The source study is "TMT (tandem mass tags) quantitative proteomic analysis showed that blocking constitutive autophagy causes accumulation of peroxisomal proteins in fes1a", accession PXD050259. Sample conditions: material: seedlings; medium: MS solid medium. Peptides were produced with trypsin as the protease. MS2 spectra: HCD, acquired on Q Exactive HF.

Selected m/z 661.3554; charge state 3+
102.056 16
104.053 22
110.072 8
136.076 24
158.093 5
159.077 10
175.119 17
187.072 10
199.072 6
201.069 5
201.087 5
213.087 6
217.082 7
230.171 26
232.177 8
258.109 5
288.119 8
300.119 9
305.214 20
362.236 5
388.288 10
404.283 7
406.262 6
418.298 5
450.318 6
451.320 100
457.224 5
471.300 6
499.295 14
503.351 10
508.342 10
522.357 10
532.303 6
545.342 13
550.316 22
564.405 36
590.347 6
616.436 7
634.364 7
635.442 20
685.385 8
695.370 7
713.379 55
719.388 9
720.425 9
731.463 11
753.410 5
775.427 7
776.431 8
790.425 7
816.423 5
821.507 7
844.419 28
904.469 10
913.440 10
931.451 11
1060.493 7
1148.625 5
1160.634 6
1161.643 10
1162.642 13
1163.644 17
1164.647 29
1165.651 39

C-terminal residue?
That is lysine (K).

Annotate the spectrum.
y1 at 451.320; y2 at 564.405; y3 at 635.442; y5 at 821.507; b1 at 406.262; b3 at 550.316; b4 at 713.379; b5 at 844.419; b6 at 931.451; b7 at 1060.493; b3-18 at 532.303; b4-18 at 695.370; b6-18 at 913.440; a4 at 685.385; a5 at 816.423; internal-TG at 159.077; internal-GE at 187.072; internal-SE-18 at 199.072; internal-EA at 201.087; internal-SE at 217.082; internal-GEA at 258.109; internal-ETG at 288.119; imm E at 102.056; imm M at 104.053; imm Y at 136.076; tag ion at 305.214

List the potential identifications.
1. [TMTpro]-TGSYMSETGEAIK[TMTpro] (high, 99%)

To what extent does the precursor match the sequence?
Calculated m/z: 661.3514; error: +6.1 ppm.

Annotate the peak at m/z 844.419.
It is b5 at m/z 844.419: the first 5 residues (TGSYM), charge 1+.